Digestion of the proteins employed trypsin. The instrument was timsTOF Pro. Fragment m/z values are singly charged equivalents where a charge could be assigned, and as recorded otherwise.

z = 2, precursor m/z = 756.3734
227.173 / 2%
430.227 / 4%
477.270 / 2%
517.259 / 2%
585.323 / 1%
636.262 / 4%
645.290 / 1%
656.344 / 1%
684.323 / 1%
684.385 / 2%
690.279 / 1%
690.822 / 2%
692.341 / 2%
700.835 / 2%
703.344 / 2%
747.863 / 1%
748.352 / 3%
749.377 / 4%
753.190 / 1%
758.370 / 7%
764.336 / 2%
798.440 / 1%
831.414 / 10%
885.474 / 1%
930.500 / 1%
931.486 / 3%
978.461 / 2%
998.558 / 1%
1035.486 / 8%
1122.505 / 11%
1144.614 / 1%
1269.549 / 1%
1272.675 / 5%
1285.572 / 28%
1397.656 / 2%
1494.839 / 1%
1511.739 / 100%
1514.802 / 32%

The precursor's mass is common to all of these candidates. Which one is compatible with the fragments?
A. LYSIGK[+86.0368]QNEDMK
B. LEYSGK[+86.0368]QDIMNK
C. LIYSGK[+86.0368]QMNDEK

C

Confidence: strong, 90%
Peak assignments: b2 227.17; b7-NH3^2+ 430.23; b4 477.27; y5 636.26; y11-H2O^2+ 690.82; prec-NH3^2+ 747.86; y6 764.34; y7 978.46; y8 1035.49; y9 1122.51; y10 1285.57; prec 1511.74